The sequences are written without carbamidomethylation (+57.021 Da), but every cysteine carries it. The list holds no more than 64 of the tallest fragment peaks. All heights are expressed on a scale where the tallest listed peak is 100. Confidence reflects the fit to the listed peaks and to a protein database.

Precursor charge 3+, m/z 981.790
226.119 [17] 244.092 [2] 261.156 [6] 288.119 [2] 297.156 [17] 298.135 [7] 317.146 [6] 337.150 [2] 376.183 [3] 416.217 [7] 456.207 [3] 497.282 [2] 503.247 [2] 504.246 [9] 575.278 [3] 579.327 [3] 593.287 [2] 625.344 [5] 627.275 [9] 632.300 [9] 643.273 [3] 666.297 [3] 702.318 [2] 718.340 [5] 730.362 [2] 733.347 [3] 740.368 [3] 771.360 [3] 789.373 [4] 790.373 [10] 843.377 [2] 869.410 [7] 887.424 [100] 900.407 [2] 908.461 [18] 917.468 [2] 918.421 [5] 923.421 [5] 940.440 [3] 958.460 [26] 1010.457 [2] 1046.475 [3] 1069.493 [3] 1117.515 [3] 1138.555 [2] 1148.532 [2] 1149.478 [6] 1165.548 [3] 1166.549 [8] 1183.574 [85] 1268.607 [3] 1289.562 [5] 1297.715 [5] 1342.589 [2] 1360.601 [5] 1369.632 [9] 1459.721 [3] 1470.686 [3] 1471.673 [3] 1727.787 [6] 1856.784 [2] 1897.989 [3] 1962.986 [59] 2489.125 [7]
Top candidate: TSQVSSQAEQADGALTGEPQAPGTGAGADGGK
Chance of being right: 0.99
Other candidates: none
Formula: C118H191N37O51
Intensity explained: 68%
Backbone bonds with an ion: 22 of 31
Source protein: 2-oxoglutarate oxidoreductase subunit KorA (korA2, A0ABY3Z3J2)
Residues: 2-33
Fragment assignments:
ion	m/z
y3 +GGK	261.156
y4 +D	376.183
y6 +GA	504.246
y7 +A	575.278
y8 +G	632.300
y9 +T	733.347
y10 +G	790.373
y11 +P	887.424
y12 +A	958.460
y14 +PQ	1183.574
y16 +GE	1369.632
y17 +T	1470.686
b3 +TSQ	317.146
b4 +V	416.217
b5 +S	503.247
b7 +SQ	718.340
b8 +A	789.373
b9 +E	918.421
b10 +Q	1046.475
b11 +A	1117.515
b13 +DG	1289.562
b14 +A	1360.601
y11-H2O	869.410
y12-H2O	940.440
y13-NH3	1069.493
y14-NH3	1166.549
b8-H2O	771.360
b9-H2O	900.407
b14-H2O	1342.589
internal-PQ	226.119
internal-ADG	244.092
internal-TGE	288.119
internal-PQA	297.156

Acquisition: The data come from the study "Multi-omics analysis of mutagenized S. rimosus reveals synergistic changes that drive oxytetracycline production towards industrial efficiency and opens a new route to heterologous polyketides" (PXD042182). This one is from Streptomyces rimosus subsp. rimosus. Sample conditions: material: cells. Peptides were produced with trypsin as the protease. Instrument used: Q Exactive HF. Fragment peaks have been charge-reduced to 1+ wherever their charge could be determined.